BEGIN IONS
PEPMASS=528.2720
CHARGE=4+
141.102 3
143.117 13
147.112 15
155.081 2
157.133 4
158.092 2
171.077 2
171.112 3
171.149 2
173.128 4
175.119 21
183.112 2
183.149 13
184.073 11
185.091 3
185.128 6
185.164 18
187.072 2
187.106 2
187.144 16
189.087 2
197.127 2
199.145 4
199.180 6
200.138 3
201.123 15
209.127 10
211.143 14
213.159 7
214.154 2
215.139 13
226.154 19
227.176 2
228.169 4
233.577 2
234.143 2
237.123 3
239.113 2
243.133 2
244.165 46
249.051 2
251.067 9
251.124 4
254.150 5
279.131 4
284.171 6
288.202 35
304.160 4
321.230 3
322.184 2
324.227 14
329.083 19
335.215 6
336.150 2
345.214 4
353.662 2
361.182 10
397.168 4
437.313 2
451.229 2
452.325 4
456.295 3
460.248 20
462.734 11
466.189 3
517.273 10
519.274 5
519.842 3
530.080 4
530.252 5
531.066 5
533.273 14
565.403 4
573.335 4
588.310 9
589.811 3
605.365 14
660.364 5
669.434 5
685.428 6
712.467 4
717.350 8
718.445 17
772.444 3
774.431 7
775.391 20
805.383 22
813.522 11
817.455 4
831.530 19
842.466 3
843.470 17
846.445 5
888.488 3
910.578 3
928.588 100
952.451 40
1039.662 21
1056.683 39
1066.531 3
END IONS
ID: HRHM[Oxidation]GAVFLLSQEAGGDLR
How sure: confident
Alternative assignments: nothing close
Modified residues: oxidation on M4 | Precursor mass error: +2.4 ppm | Intensity explained: 20% | Bond coverage: 11 of 18 | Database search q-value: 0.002 | Protein's organism: Homo sapiens | Precursor neutral mass: 2109.059 Da | Stretches of unproven order: H1-A6, S11-Q12, G16-D17
Peak identities: 952.45 b8, 288.20 y2, 805.38 b7, 175.12 y1, 460.25 y4, 533.27 b9^2, 517.27 y5, 588.31 y6, 717.35 y7, 589.81 b10^2, 353.66 b6^2, 158.09 y1-NH3

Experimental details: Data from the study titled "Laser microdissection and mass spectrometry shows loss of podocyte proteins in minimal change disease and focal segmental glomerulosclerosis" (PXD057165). Species: Homo sapiens. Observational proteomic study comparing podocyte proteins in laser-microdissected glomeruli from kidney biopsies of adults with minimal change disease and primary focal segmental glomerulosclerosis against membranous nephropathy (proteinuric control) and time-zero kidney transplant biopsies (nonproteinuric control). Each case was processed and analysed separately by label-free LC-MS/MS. Conditions of this sample: material: kidney glomeruli (laser-microdissected, FFPE biopsy); clinical group: control (time zero kidney transplant). Protein cleavage by trypsin. Instrument | Q Exactive.